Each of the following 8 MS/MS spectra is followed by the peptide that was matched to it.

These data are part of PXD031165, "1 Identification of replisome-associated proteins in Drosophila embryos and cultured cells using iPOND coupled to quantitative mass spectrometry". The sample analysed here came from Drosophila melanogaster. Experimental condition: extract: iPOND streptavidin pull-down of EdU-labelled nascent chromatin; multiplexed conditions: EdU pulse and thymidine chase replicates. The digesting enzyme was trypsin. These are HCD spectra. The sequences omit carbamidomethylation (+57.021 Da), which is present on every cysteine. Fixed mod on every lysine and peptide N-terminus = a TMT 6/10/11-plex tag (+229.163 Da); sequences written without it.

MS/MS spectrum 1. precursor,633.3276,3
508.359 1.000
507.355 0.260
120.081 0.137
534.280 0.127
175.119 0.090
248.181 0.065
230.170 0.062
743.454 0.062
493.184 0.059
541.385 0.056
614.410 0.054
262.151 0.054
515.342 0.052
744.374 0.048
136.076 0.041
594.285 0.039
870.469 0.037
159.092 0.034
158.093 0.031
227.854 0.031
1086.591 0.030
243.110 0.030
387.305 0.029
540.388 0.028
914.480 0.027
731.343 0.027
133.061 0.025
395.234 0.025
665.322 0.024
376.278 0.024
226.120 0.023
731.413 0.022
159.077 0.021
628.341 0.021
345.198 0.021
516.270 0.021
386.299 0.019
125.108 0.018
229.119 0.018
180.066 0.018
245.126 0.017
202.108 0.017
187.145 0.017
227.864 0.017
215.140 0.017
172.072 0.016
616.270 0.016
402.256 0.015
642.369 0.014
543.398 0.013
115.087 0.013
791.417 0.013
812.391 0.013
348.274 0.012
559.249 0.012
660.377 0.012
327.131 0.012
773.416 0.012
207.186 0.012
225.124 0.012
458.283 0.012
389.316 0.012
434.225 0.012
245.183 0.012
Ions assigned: Imm-F = 120.081, y1-NH3 = 158.093, y1 = 175.119, whole tag = 230.170, y2-NH3 = 245.126, y2 = 262.151, b2 = 402.256, b3 = 515.342, y6 = 594.285, b4 = 614.410, y7 = 665.322, b5 = 743.454, y8 = 812.391, b8 = 1086.591
Best candidate: TALVELDDFASGTSSR
Confidence: 99%

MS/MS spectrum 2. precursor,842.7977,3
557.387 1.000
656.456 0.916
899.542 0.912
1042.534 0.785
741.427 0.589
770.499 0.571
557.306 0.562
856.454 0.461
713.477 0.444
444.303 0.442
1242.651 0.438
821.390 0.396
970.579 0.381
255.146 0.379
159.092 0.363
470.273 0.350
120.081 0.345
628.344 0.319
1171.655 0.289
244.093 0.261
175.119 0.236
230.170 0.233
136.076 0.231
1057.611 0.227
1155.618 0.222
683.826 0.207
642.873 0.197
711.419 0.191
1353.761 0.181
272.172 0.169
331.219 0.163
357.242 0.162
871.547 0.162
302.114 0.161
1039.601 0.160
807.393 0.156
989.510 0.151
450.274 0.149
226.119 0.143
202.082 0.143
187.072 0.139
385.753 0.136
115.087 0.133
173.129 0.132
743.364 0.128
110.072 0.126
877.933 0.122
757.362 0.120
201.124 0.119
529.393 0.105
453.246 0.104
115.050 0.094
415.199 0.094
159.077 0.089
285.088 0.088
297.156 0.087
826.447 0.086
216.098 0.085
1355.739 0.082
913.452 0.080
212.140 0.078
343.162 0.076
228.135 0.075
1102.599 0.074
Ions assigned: int GG = 115.050, int AS = 159.077, Imm-W = 159.092, int LS-CO = 173.129, y1 = 175.119, int GE = 187.072, int LS = 201.124, int SN = 202.082, int NL = 228.135, whole tag = 230.170, int GGE = 244.093, y2-NH3 = 255.146, y2 = 272.172, int WD = 302.114, b1 = 331.219, int VGGE = 343.162, int IWD = 415.199, b2 = 444.303, y4-NH3 = 453.246, y4 = 470.273, a3 = 529.393, y5 = 557.306, b3 = 557.387, y6 = 628.344, b4 = 656.456, b5 = 713.477, y7 = 741.427, b6 = 770.499, y8 = 856.454, a7 = 871.547, b7 = 899.542, b8 = 970.579, b9-H2O = 1039.601, y9 = 1042.534, b9 = 1057.611, y10 = 1155.618, b10 = 1171.655, y11 = 1242.651, b12-H2O = 1353.761, y12 = 1355.739
Best candidate: TLIVGGEASNLSIWDLASPTPR
Confidence: 99%

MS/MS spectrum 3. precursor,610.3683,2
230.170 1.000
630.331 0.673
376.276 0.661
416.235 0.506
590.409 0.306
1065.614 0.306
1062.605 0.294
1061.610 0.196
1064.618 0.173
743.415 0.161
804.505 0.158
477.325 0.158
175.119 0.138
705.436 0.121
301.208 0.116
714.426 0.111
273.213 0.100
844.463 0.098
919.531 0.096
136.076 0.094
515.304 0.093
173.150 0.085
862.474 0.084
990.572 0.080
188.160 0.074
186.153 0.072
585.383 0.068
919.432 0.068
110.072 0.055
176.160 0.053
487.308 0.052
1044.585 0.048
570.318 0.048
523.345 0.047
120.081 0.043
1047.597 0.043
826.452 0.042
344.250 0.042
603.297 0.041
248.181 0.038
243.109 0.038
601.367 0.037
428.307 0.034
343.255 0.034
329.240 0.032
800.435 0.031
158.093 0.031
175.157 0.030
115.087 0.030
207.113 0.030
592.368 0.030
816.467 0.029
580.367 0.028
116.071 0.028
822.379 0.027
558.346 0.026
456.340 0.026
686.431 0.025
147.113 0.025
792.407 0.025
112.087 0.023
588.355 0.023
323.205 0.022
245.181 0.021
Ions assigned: whole tag = 230.170, a1 = 273.213, b1 = 301.208, y1 = 376.276, b2 = 416.235, y2 = 477.325, a3 = 487.308, b3 = 515.304, y3 = 590.409, precursor-H2O++ = 601.367, b4 = 630.331, y4 = 705.436, b5 = 743.415, y5 = 804.505, a6 = 816.467, b6-H2O = 826.452, b6 = 844.463, y6 = 919.531
Best candidate: ADVDLTK
Confidence: 99%

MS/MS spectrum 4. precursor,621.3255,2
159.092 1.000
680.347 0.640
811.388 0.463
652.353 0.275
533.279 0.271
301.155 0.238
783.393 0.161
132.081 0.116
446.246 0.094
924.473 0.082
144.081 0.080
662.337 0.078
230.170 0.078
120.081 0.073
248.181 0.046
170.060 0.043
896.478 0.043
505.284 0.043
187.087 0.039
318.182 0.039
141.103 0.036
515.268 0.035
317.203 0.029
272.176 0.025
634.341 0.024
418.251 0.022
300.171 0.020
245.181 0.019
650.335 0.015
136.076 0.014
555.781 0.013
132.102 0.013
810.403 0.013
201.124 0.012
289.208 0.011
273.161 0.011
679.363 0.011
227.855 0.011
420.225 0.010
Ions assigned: Imm-F = 120.081, y1 = 132.102, Imm-W = 159.092, whole tag = 230.170, a1 = 289.208, y2-H2O = 300.171, b1 = 317.203, y2 = 318.182, a2 = 418.251, b2 = 446.246, a3 = 505.284, b3-H2O = 515.268, b3 = 533.279, a4 = 652.353, b4-H2O = 662.337, b4 = 680.347, a5 = 783.393, b5 = 811.388, a6 = 896.478, b6 = 924.473
Best candidate: SESFMLWL
Confidence: 99%

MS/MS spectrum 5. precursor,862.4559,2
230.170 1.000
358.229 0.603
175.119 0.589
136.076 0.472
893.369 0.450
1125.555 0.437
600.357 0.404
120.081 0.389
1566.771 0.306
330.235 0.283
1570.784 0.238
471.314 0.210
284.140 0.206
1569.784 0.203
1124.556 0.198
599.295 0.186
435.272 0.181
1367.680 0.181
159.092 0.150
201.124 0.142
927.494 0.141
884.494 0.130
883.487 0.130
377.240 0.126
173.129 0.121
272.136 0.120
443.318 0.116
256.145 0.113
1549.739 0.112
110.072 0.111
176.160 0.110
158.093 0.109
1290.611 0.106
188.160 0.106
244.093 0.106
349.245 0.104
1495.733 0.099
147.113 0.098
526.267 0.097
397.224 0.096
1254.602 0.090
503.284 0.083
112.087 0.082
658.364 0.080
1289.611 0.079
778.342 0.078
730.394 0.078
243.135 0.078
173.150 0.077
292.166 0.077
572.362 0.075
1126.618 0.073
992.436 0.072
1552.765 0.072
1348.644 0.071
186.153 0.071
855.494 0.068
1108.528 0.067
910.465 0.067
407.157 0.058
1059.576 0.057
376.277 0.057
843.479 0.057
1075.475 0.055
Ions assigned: Imm-R-NH3 = 112.087, Imm-F = 120.081, Imm-Y = 136.076, y1-NH3 = 158.093, Imm-W = 159.092, y1 = 175.119, whole tag = 230.170, y2-NH3 = 272.136, a1 = 330.235, b1 = 358.229, int PWL = 397.224, a2 = 443.318, b2 = 471.314, int IEPW = 526.267, a3 = 572.362, y4 = 599.295, b3 = 600.357, a5 = 855.494, b5 = 883.487, b5 iso1 = 884.494, y8 = 1124.556
Best candidate: QIEPWLEFYNR
Confidence: 99%

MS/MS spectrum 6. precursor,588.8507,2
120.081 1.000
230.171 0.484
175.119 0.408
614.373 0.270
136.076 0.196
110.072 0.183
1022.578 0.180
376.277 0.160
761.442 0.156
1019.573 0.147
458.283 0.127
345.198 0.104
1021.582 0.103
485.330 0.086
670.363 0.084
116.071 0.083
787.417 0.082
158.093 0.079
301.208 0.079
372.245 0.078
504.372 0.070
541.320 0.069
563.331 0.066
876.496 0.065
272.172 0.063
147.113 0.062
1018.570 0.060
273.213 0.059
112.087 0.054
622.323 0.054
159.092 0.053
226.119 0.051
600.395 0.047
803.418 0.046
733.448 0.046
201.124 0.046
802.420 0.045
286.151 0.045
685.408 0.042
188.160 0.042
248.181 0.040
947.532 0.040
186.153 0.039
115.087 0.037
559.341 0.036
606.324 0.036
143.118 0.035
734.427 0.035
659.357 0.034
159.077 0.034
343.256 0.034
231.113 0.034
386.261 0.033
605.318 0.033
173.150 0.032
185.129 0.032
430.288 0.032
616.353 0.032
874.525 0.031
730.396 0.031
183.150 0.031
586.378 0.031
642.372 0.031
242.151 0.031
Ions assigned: Imm-R-NH3 = 112.087, Imm-F = 120.081, y1-NH3 = 158.093, y1 = 175.119, int AL = 185.129, whole tag = 230.171, int LQ = 242.151, a1 = 273.213, y2-NH3 = 286.151, b1 = 301.208, b2 = 372.245, b3 = 485.330, y4 = 563.331, a4 = 586.378, b4 = 614.373, a5 = 733.448, b5 = 761.442, b6 = 874.525, y7 = 876.496
Best candidate: AALEFLQR
Confidence: 99%

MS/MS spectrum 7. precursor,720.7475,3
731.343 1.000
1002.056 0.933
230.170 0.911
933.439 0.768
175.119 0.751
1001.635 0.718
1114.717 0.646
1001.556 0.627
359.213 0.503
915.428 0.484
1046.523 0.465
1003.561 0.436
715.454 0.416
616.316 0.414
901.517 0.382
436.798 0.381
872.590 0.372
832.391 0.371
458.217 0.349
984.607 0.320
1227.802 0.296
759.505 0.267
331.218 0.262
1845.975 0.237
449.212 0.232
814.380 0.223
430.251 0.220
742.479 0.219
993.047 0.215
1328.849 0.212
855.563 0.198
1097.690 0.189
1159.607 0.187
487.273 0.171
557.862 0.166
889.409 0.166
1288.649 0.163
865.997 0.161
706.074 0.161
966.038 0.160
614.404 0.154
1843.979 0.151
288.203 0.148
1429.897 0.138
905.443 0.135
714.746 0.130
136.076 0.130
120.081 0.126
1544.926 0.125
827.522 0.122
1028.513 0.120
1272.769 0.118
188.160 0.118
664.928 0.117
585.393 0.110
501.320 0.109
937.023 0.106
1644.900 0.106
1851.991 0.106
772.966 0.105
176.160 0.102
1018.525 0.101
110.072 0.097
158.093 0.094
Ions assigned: y1-NH3 = 158.093, y1 = 175.119, whole tag = 230.170, y2 = 288.203, a1 = 331.218, b1 = 359.213, b2 = 430.251, y5++ = 436.798, b3 = 487.273, y6++ = 501.320, y7++ = 557.862, int LNK = 585.393, y8++ = 614.404, b4 = 616.316, y9++ = 664.928, precursor-H2O+++ = 714.746, y10++ = 715.454, b5 = 731.343, y4-NH3 = 742.479, y4 = 759.505, y11++ = 772.966, b6-H2O = 814.380, b6 = 832.391, y5-NH3 = 855.563, y13++ = 865.997, y5 = 872.590, y14++ = 901.517, a7 = 905.443, b7-H2O = 915.428, b7 = 933.439, b13++ = 937.023, y6-NH3 = 984.607, y6 = 1001.635, a8 = 1018.525, b8-H2O = 1028.513, b8 = 1046.523, y7-NH3 = 1097.690, y7 = 1114.717, b9 = 1159.607, y8 = 1227.802, b10 = 1288.649, y9 = 1328.849, y10 = 1429.897, y11 = 1544.926
Best candidate: EAGEDTTLIELNKLR
Confidence: 99%

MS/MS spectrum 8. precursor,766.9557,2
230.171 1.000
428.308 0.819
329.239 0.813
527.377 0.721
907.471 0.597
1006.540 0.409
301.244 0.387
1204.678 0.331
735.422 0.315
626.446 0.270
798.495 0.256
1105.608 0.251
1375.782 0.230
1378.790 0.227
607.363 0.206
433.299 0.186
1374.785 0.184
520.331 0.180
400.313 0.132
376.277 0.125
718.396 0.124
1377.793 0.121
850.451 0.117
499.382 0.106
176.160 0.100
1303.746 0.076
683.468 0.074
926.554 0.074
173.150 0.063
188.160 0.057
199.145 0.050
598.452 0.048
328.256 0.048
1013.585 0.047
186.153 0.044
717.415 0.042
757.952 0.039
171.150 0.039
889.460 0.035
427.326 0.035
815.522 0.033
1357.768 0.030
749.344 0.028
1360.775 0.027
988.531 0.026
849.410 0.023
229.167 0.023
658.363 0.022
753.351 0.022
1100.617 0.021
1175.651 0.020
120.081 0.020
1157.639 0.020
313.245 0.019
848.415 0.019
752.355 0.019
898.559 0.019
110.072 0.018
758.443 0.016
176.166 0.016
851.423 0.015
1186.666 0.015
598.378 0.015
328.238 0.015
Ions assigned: int VV-CO = 171.150, int VV = 199.145, whole tag = 230.171, a1 = 301.244, b1 = 329.239, y1 = 376.277, a2 = 400.313, b2 = 428.308, y2 = 433.299, a3 = 499.382, y3 = 520.331, b3 = 527.377, a4 = 598.452, y4 = 607.363, b4 = 626.446, b5 = 683.468, y5-H2O = 717.415, y5-NH3 = 718.396, y5 = 735.422, precursor-H2O++ = 757.952, precursor-NH3++ = 758.443, b6 = 798.495, y6 = 850.451, y7-H2O = 889.460, a7 = 898.559, y7 = 907.471, b7 = 926.554, y8-H2O = 988.531, y8 = 1006.540, b8 = 1013.585, b9 = 1100.617, y9 = 1105.608, b10 = 1157.639, y10-H2O = 1186.666, y10 = 1204.678
Best candidate: VVVVGDQSSGK
Confidence: 99%